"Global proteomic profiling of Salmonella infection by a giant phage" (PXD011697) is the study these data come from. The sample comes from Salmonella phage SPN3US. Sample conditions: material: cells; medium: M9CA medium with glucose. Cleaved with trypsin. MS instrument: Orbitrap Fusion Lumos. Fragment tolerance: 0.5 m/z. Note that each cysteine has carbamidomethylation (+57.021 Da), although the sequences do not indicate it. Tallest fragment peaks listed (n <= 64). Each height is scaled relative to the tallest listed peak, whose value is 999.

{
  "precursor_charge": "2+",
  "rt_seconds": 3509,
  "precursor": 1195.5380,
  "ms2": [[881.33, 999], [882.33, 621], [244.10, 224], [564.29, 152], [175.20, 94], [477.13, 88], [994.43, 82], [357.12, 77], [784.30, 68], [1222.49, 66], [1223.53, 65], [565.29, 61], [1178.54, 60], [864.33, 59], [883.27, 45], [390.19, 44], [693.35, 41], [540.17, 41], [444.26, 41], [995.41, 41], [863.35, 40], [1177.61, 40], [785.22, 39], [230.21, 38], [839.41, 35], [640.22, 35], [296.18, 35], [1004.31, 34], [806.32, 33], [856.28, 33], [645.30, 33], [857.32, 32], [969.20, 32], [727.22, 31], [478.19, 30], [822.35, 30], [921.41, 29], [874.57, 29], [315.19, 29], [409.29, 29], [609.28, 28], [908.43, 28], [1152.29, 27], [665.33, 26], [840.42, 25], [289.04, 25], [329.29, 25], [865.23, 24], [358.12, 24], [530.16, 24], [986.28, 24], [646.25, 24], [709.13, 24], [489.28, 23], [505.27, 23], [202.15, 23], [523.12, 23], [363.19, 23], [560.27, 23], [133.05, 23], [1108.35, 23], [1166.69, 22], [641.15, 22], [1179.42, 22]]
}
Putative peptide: DQLSNSQTFM[Oxidation]GGNIPGYSSTNR, almost certain
Precursor error: +0.4 ppm | Cleavages seen: 14 of 21 | Stretches of unproven order: D1-Q2, N5-S6, Q7-M10, G11-N13
Peak assignments: 175.20 y1, 289.04 y2, 390.19 y3, 477.13 y4, 564.29 y5, 727.22 y6, 784.30 y7, 881.33 y8, 994.43 y9, 1222.49 y12, 244.10 b2, 357.12 b3, 444.26 b4, 645.30 b6, 863.35 y8-H2O, 540.17 b5-H2O, 856.28 b8-H2O, 1004.31 b9-NH3, 530.16 a5, 358.12 b3 isotope, 478.19 y4 isotope, 565.29 y5 isotope, 785.22 y7 isotope, 882.33 y8 isotope, 995.41 y9 isotope